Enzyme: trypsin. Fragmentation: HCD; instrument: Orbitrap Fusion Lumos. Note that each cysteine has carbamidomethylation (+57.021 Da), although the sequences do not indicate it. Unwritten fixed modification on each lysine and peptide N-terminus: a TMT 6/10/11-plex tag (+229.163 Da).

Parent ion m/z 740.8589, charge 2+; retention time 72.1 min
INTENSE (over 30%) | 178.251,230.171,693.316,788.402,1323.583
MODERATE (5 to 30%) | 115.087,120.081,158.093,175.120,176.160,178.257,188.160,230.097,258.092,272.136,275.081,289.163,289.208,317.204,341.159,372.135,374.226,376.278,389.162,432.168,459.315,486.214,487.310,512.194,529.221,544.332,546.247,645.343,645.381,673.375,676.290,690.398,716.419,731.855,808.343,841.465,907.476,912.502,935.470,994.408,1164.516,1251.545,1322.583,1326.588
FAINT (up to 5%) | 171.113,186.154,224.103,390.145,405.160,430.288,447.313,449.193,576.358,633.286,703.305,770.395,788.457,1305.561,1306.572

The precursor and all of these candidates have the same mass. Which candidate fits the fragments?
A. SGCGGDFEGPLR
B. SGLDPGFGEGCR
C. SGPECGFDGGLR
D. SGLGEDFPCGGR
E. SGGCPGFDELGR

Pick D, SGLGEDFPCGGR. Count the b and y ions that match: 5 for A, 7 for B, 5 for C, 15 for D and 5 for E.

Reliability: secure, 99%
Marked peaks:
788.40 b6
693.32 y6
230.17 cleaved tag
529.22 y5-NH3
673.38 b5
935.47 b7
175.12 y1
546.25 y5
258.09 internal PC
374.23 b2
317.20 b1
907.48 a7
158.09 y1-NH3
994.41 y9
459.32 a3
487.31 b3
544.33 b4
808.34 y7
120.08 F immonium
1164.52 y11
432.17 y4-NH3
676.29 y6-NH3
230.10 internal PC-CO
645.38 a5
372.14 internal PCGG
275.08 internal CGG
289.16 y3
289.21 a1
731.86 parent-H2O^2+
272.14 y3-NH3
770.40 b6-H2O
405.16 internal FPC
449.19 y4
171.11 internal GL